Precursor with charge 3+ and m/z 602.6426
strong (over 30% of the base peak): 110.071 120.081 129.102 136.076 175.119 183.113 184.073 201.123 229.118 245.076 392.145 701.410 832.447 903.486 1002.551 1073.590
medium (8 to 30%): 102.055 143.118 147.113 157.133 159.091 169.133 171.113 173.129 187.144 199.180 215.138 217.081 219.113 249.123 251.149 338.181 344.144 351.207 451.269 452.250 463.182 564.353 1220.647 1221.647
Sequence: LDLDEFAVAMHLIYR
Confidence: 90%
PTMs: none; Chemical formula: C83H128N20O23S; Error: -6.8 ppm; Intensity explained: 79%; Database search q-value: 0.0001; Protein's organism: Neurospora crassa; Stretches of unproven order: L1-D2, L3-E5
Peak annotations: 175.119 y1, 338.181 y2, 451.269 y3, 564.353 y4, 701.410 y5, 351.207 y5^2, 832.447 y6, 903.486 y7, 452.250 y7^2, 1002.551 y8, 1073.590 y9, 1220.647 y10, 229.118 b2, 201.123 a2, 143.118 internal AV-28, 171.113 internal AV, 217.081 internal DE-28, 219.113 internal FA, 245.076 internal DE, 251.149 internal HL, 344.144 internal DLD, 392.145 internal DEF, 463.182 internal DEFA, 102.055 imm E, 110.071 imm H, 120.081 imm F, 136.076 imm Y, 1221.647 y10+i

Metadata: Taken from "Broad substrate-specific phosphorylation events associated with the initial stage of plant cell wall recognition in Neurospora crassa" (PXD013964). Species sampled: Neurospora crassa. The sample: strain: FGSC 2489; genotype: wild type; medium: Vogel's salts, pre-grown on 2% sucrose; treatment: glucomannodextrins; dose: 2 mM; time: 2 minute. The proteins underwent trypsin digestion. Source instrument: Q Exactive.